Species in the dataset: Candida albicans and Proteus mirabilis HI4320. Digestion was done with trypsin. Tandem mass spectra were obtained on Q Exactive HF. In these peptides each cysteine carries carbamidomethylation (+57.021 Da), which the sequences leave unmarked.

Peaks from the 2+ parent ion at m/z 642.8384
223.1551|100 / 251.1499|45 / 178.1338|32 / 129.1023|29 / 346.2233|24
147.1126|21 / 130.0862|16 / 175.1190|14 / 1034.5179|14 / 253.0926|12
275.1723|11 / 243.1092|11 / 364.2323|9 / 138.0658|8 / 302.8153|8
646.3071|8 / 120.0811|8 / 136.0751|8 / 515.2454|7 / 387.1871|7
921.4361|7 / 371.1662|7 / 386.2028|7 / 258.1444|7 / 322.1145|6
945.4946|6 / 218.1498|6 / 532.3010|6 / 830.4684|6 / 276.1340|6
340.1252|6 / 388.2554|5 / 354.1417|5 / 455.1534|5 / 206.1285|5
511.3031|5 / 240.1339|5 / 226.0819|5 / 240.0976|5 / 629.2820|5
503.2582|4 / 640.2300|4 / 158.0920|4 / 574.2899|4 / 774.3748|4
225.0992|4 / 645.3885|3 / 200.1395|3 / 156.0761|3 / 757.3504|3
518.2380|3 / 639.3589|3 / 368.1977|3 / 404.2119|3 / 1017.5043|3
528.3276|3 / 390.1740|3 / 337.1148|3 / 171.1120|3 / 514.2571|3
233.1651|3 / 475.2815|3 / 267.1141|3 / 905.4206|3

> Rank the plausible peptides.
#1 HIIFQNQQEK [firm]

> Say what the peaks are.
{"y1": 147.1126, "y3": 404.2119, "y5": 646.3071, "y6": 774.3748, "y7": 921.4361, "y8": 1034.5179, "b2": 251.1499, "b3": 364.2323, "b4": 511.3031, "b5": 639.3589, "y1-H2O": 129.1023, "y1-NH3": 130.0862, "y2-H2O": 258.1444, "y3-H2O": 386.2028, "y3-NH3": 387.1871, "y4-H2O": 514.2571, "y4-NH3": 515.2454, "y5-NH3": 629.2820, "y6-NH3": 757.3504, "y8-NH3": 1017.5043, "b3-H2O": 346.2233, "b6-H2O^2": 368.1977, "a2": 223.1551, "QN internal": 243.1092, "FQ internal": 276.1340, "QNQ internal": 371.1662, "FQN internal": 390.1740, "IFQN internal": 503.2582, "immonium F": 120.0811}
Further peaks fit a co-eluting peptide: SDHDGQLGSLGAK (2+, m/z 642.81): y2 218.1498, y3 275.1723, b3 340.1252, y4 388.2554, b4 455.1534, b6 640.2300, y7 645.3885, y9 830.4684, y10 945.4946